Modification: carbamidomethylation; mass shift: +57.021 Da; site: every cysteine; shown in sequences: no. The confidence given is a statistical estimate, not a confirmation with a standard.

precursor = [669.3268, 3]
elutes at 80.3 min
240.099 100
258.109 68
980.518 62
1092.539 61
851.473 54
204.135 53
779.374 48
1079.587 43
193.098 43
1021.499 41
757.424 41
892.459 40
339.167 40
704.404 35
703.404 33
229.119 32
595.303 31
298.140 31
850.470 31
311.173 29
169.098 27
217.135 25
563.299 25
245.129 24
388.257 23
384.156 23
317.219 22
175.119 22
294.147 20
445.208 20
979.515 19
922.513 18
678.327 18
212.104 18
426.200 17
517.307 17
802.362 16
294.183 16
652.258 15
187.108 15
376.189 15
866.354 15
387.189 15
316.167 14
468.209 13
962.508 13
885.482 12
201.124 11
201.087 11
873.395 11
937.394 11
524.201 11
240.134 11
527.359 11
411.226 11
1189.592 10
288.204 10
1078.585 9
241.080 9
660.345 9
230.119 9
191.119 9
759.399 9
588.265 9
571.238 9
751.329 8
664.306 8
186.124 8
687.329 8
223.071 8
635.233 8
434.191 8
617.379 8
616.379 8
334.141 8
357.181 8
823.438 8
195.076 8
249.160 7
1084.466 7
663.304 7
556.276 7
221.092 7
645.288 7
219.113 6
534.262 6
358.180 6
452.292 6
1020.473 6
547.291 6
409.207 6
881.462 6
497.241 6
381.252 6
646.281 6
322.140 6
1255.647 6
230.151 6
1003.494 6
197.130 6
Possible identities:
#1 GYYIKPTVFADVQDDM(ox)K - 0.90
Modified residues: oxidation on M16
Molecular formula: C91H136N20O29S
Monoisotopic mass: 2004.9503 Da
Share of listed intensity explained: 14%
Bonds covered: 11 of 16
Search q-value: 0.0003
From protein: Mitochondrial aldehyde dehydrogenase (692889, Q2F5Y9)
Position in protein: 365-381
Peak labels: 193.098 is a2; 221.092 is b2; 230.151 is y2-CH4SO; 294.147 is y2; 384.156 is b3; 497.241 is b4; 524.201 is y4; 588.265 is y5-CH4SO; 635.233 is y5-NH3; 652.258 is y5; 687.329 is y6-CH4SO; 751.329 is y6; 802.362 is y7-CH4SO; 823.438 is b7; 866.354 is y7; 873.395 is y8-CH4SO; 922.513 is b8; 937.394 is y8; 1084.466 is y9; 1255.647 is b11

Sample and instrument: The sample was obtained from Bombyx mori. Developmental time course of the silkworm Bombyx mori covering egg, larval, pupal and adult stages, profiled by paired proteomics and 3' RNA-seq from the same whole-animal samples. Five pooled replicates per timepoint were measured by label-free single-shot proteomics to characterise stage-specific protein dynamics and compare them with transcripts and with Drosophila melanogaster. Sample conditions: material: whole animal; time: pupa, day 3 post-pupation; stage: pupa. Proteins were cut into peptides with trypsin. Note that the data were acquired on Orbitrap Exploris 480 with HCD fragmentation.